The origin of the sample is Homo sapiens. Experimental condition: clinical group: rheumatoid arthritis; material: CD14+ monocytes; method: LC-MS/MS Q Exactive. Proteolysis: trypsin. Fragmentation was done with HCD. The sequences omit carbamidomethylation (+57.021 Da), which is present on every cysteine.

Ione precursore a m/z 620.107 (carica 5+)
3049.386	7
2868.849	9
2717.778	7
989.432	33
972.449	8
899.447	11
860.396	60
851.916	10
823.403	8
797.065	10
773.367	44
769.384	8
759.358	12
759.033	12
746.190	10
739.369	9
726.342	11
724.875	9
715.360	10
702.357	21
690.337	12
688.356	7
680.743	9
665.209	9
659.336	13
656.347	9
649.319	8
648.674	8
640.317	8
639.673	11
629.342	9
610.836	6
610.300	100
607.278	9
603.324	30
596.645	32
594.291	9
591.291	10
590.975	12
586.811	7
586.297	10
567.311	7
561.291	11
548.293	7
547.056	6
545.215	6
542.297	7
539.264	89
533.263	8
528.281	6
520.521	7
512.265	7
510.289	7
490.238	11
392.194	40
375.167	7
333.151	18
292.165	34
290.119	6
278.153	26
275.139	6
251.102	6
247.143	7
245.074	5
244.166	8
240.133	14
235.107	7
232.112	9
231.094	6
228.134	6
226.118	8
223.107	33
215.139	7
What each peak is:
* 223.107 = internal-SY-CO
* 235.107 = internal-YA
* 245.074 = internal-ED
* 251.102 = internal-SY
* 275.139 = b2-NH3
* 278.153 = y2
* 292.165 = b2
* 375.167 = y3-NH3
* 392.194 = y3
* 539.264 = y4
* 607.278 = b5
* 610.300 = y5
* 773.367 = y6
* 860.396 = y7
* 989.432 = y8
Candidate sequences:
- YKAEDEKQRDKVSSKNSLESYAFNMK with an M+1 precursor | 85%
Elemental formula: C133H211N37O46S
Bond coverage: 9 of 25
Species: Homo sapiens